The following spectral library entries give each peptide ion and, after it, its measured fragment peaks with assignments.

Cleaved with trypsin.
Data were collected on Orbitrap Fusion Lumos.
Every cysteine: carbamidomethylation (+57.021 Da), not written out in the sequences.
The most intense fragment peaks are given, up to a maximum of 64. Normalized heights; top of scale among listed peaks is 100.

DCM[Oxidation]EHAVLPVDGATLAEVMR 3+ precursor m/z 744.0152
(110.071 3) = imm(H)
(110.136 3)
(133.061 5)
(147.113 7)
(153.101 9)
(175.118 15) = y(1)
(181.097 9)
(185.090 5)
(187.144 12)
(202.612 5)
(209.103 8)
(215.138 8)
(226.909 5)
(245.095 26)
(276.064 6) = b(2)
(289.132 5) = y(2)-17
(295.181 5)
(304.162 11)
(353.146 6)
(356.639 7)
(360.123 26)
(405.226 15) = y(3)
(417.144 14)
(534.268 26) = y(4)
(605.307 60) = y(5)
(612.800 8)
(613.247 7)
(621.815 9)
(622.304 10)
(641.231 15)
(644.803 12)
(687.356 17)
(712.269 55)
(718.391 39) = y(6)
(721.839 9)
(763.318 6)
(811.337 97)
(813.332 9)
(819.437 64) = y(7)
(890.478 16) = y(8)
(924.424 100)
(947.497 32) = y(9)
(989.410 24)
(990.433 8)
(1052.867 7)
(1062.521 49) = y(10)
(1076.445 26)
(1145.532 32)
(1145.551 11)
(1163.549 11)
(1209.575 7)
(1270.618 7)
(1290.601 8)
(1306.608 43)
(1522.275 6)
Est. probability: 99%

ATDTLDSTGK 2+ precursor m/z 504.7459
(100.075 21)
(110.060 7)
(127.086 10)
(129.102 5) = y(1)-18
(130.086 2) = y(1)-17
(141.101 3)
(145.097 49) = a(2)
(147.112 4) = y(1)
(155.081 15) = b(2)-18
(169.097 5)
(169.133 2)
(171.076 5) = internal ST-18
(173.092 31) = b(2)
(175.118 3)
(186.124 2) = y(2)-18
(187.144 3)
(189.086 9) = internal ST
(197.128 2)
(199.071 5) = internal TD-18
(204.134 12) = y(2)
(217.081 18) = internal TD
(244.165 2)
(270.108 13) = b(3)-18
(287.171 2) = y(3)-18
(288.117 2) = b(3)
(288.202 8)
(300.116 3) = internal TDT-18
(303.145 3)
(305.181 15) = y(3)
(312.154 4) = internal DTL-18
(318.128 4) = internal TDT
(330.165 4) = internal DTL
(339.164 2)
(370.235 3)
(371.153 4) = b(4)-18
(374.203 2) = y(4)-18
(389.166 5) = b(4)
(392.213 31) = y(4)
(445.193 4) = internal DTLD
(456.223 3)
(463.261 4)
(468.797 2)
(478.264 4)
(489.230 3) = y(5)-18
(507.240 43) = y(5)
(615.264 3)
(620.324 39) = y(6)
(689.337 10)
(690.325 2)
(703.363 3) = y(7)-18
(721.370 54) = y(7)
(739.465 7)
(740.465 17)
(800.369 3)
(818.386 28) = y(8)-18
(836.397 100) = y(8)
(839.531 3)
(875.396 2)
(885.397 3)
(919.435 13) = y(9)-18
(937.446 13) = y(9)
(947.431 4)
(990.473 5)
(1008.499 62)
Est. probability: 99%

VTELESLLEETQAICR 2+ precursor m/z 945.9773
(102.055 5) = imm(E)
(173.128 7) = a(2)
(175.118 12) = y(1)
(178.213 7)
(183.112 24) = b(2)-18
(197.128 6)
(201.123 12) = b(2)
(213.087 6) = internal TE-18
(215.139 10) = internal EL-28
(225.124 3) = internal EL-18
(231.097 12) = internal TE
(243.134 12) = internal EL
(296.199 3)
(312.155 50) = b(3)-18
(318.124 6) = y(2)-17
(326.172 3) = internal TEL-18
(330.166 22) = b(3)
(335.149 21) = y(2)
(344.181 11) = internal TEL
(372.176 6) = internal ELE
(395.199 3)
(398.231 3)
(413.204 4)
(415.255 5) = a(4)
(425.240 6) = b(4)-18
(441.197 4)
(443.250 9) = b(4)
(448.234 10) = y(3)
(473.223 9) = internal TELE
(494.260 6)
(512.267 6)
(519.272 16) = y(4)
(526.292 5)
(527.270 3)
(554.284 6) = b(5)-18
(560.251 5)
(572.293 6) = b(5)
(625.349 4)
(630.310 4)
(637.313 3)
(641.313 5) = b(6)-18
(647.330 9) = y(5)
(655.328 5)
(736.387 3)
(748.378 33) = y(6)
(754.400 4) = b(7)-18
(859.407 6) = y(7)-18
(877.414 44) = y(7)
(988.453 5) = y(8)-18
(989.444 5) = y(8)-17
(1006.461 90) = y(8)
(1102.524 5) = y(9)-17
(1119.543 100) = y(9)
(1215.627 3)
(1232.619 17) = y(10)
(1233.646 11)
(1301.651 4) = y(11)-18
(1302.638 3) = y(11)-17
(1319.660 74) = y(11)
(1430.660 4)
(1431.686 4) = y(12)-17
(1448.702 32) = y(12)
(1561.797 8) = y(13)
(1607.336 3)
Est. probability: 99%